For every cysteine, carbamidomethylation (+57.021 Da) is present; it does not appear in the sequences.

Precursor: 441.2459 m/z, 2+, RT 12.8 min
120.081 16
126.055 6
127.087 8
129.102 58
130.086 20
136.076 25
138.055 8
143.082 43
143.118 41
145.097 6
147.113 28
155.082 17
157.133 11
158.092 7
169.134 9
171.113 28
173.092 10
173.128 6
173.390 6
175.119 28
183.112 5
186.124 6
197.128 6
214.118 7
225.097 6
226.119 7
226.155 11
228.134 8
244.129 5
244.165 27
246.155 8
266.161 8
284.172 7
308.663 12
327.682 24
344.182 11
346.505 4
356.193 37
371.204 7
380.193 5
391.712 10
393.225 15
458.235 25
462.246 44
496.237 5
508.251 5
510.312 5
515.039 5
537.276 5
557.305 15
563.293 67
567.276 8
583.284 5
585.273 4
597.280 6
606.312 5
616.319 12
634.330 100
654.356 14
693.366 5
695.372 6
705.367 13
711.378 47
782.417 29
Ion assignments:
- 147.11: y1+ +K
- 284.17: y2+ +H
- 371.20: y3+ +S
- 458.24: y4+ +S
- 557.31: y5+ +V
- 654.36: y6+ +P
- 327.68: y6++
- 711.38: y7+ +G
- 356.19: y7++
- 782.42: y8+ +A
- 391.71: y8++
- 171.11: b2+ +VA
- 228.13: b3+ +G
- 129.10: y1-H2O+
- 130.09: y1-NH3+
- 266.16: y2-H2O+
- 693.37: y7-H2O+
- 143.12: a2+
- 226.12: internal AGP
- 508.25: internal PVSSH
Candidate: VAGPVSSHK
Match confidence: near certain
Calculated monoisotopic mass: 880.4767 Da
Precursor mass error: +0.7 ppm
Bond coverage: 8 of 8
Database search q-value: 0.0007
Observed mass: 880.477 Da
Specificity: one end was not made by the enzyme

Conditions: Sample conditions: organism: human gut microbiota; material: fecal microbes (stool). Protease for the digest: trypsin. Data were collected with HCD fragmentation on Orbitrap Fusion.